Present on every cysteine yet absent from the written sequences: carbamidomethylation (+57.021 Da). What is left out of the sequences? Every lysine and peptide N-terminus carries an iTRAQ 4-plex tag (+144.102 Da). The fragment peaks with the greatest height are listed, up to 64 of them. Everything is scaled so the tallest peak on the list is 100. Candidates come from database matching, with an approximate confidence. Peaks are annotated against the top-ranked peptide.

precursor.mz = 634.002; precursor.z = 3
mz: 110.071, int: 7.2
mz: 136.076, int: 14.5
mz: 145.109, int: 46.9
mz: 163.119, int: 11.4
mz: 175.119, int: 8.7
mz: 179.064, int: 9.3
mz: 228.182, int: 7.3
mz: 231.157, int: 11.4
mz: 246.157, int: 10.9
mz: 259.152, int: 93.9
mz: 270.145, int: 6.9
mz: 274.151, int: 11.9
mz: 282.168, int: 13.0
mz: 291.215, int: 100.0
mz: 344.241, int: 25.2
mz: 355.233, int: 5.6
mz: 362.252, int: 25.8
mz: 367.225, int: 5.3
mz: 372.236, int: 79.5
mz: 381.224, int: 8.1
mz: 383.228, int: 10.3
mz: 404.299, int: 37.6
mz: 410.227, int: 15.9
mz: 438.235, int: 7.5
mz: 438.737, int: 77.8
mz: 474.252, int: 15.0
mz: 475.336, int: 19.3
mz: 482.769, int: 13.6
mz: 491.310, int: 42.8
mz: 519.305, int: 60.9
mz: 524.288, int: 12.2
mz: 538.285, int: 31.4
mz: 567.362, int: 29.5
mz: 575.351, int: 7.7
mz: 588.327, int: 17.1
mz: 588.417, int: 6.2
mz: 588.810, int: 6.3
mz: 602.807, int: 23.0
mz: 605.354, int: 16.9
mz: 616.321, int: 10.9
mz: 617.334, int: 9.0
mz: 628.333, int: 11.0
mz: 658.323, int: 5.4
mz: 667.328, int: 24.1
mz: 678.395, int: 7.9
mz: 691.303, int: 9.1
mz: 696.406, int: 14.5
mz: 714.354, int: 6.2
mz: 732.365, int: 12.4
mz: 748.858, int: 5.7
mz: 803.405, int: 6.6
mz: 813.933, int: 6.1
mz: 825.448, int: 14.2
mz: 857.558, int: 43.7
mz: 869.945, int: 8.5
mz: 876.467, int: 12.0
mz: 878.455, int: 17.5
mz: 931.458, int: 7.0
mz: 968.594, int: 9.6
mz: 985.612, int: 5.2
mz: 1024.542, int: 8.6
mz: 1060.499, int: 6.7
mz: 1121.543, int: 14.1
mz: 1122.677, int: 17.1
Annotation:
- imm Y, 136.076
- tag ion, 145.109
- a(1)+, 246.157
- b(1)+, 274.151
- y(1)+, 291.215
- b(4)++, 381.224
- y(2)+, 404.299
- b(5)++, 438.737
- b(6)++, 474.252
- b(7)++, 538.285
- y(3)+, 567.362
- b(8)++, 602.807
- p-NH3+++, 628.333
- b(9)-H2O++, 658.323
- b(9)++, 667.328
- y(4)-H2O+, 678.395
- y(4)+, 696.406
- b(10)++, 748.858
- y(11)++, 813.933
- y(5)+, 825.448
- b(5)+, 876.467
- y(7)+, 1024.542
What it could be:
* ENTKDAQEEYIK	99%
Elemental formula: C74[13C]9H134N19[15N]3O28
Calculated monoisotopic mass: 1898.9951 Da
Share of listed intensity explained: 41%
Cleavages seen: 9 of 11
From protein: Fructose-bisphosphate aldolase (Aldoart2, A6ZI47)
Position in protein: 319-330
Protein's organism: Mus musculus
Residues the ladder does not order: N2-K4

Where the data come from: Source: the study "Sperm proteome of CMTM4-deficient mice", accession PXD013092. The sample was prepared from Mus musculus. The sample: material: sperm; itraq mix: Cmtm4 knockout and wild type. For digestion, trypsin was used. MS instrument: Q Exactive.